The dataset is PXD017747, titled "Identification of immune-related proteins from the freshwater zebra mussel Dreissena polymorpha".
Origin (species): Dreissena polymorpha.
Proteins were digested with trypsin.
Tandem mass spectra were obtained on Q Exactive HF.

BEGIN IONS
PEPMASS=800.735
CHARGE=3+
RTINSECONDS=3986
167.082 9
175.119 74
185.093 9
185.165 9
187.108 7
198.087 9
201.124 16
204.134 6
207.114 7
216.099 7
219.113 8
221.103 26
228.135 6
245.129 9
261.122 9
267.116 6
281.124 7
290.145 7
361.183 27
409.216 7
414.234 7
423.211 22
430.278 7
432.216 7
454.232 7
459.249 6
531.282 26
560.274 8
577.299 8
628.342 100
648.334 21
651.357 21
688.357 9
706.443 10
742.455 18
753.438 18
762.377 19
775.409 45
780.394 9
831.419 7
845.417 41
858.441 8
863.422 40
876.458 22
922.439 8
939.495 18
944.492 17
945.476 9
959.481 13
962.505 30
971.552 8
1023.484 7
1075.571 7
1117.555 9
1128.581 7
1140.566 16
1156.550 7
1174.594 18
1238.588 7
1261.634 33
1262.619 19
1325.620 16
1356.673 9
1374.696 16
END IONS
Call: [+57.0215]-KDLYANTVLSGGTTM[+15.9949]FPGIADR
Probability: 40%
Competing matches: K[+57.0215]DLYANTVLSGGTTM[+15.9949]FPGIADR (30%)
Localization is not certain.
Precursor neutral mass: 2399.183 Da
Matched peaks, assuming the first:
y6 628.342
y1 175.119
y7 775.409
b7-18 845.417
b7 863.422
b8 962.505
y3 361.183
y5 531.282
b7-18^2+ 423.211
b5 648.334
b6 762.377
b8-18 944.492
internal-TV 201.124
y14-64 1374.696
y13 1325.620
internal-FP 245.129
internal-NT-18 198.087
b8-17 945.476
y8-64 858.441
b4 577.299
b4-17 560.274
y8 922.439
y2 290.145
y12 1238.588
y9 1023.484
b3 414.234
b7^2+ 432.216
b9 1075.571
internal-PGIAD 454.232
internal-NT 216.099